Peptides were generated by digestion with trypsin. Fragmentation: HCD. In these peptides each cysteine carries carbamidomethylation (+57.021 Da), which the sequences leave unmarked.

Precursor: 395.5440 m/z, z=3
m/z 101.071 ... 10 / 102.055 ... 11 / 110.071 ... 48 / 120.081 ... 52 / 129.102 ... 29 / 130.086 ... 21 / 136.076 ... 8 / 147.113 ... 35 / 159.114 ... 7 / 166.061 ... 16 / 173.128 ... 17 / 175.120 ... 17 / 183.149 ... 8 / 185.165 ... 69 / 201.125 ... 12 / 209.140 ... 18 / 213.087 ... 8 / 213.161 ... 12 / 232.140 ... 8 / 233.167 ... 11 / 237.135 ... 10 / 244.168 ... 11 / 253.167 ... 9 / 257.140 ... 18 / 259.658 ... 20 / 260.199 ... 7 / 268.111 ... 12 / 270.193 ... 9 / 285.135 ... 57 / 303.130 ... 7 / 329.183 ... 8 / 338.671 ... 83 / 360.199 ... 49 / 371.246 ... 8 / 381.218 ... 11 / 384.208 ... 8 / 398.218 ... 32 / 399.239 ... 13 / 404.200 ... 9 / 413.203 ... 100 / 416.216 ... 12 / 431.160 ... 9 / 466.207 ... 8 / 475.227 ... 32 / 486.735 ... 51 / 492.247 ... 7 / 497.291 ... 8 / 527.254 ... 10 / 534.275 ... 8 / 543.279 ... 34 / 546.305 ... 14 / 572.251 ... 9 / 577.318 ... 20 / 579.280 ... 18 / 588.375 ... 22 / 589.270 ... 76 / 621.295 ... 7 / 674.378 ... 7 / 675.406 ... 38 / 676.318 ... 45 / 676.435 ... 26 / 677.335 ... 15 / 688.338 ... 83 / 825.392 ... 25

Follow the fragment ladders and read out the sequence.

The precursor at m/z 395.5440, charge 3+, has a neutral mass of 1183.610 Da.

Here is the y series, read from the C-terminus and starting from water plus a proton (19.018):
y1 175.120: +156.102 = R
y2 232.140: +57.020 = G
y 360.199: +128.059 = a mass that would fit Q, or A + G
y 475.227: +115.028 = possibly D
y 589.270: +114.043 = N
y 688.338: +99.068 = V
y 825.392: +137.054 = H
From the end of the y ladder to the whole peptide (MH+): 359.23 = an unread stretch

Start at 1.007 (a proton) and follow the b series from the N-terminus:
b2 213.161: +212.154 = a mass that would fit L/I + V
b4 497.291: +284.130 = a mass that would fit F + H

The complement of y 825.392 lies 147.07 from b 213.161: F

Putting the steps together: {212.154}FHVN{115.028}{128.059}GR. This is not a full sequence.

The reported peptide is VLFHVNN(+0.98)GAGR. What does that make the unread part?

Gap 212.154 -> VL (212.152)
Gap 115.028 -> N(+0.98) (115.027)
Gap 128.059 -> GA (128.059)
Calculated mass 1183.610 Da; observed 1183.610 Da.

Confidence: 0.99
Matched peaks:
* 175.12 = y1 +R
* 232.14 = y2 +G
* 360.20 = y4 +GA
* 475.23 = y5 +N(+0.98)
* 589.27 = y6 +N
* 688.34 = y7 +V
* 825.39 = y8 +H
* 413.20 = y8++
* 486.74 = y9++ +F
* 543.28 = y10++ +L
* 213.16 = b2 +VL
* 497.29 = b4 +FH
* 185.17 = a2
* 209.14 = int HV-CO
* 237.14 = int HV
* 257.14 = int FH-CO
* 285.14 = int FH
* 398.22 = int LFH
* 466.21 = int HVNN(+0.98)
* 110.07 = imm. H
* 120.08 = imm. F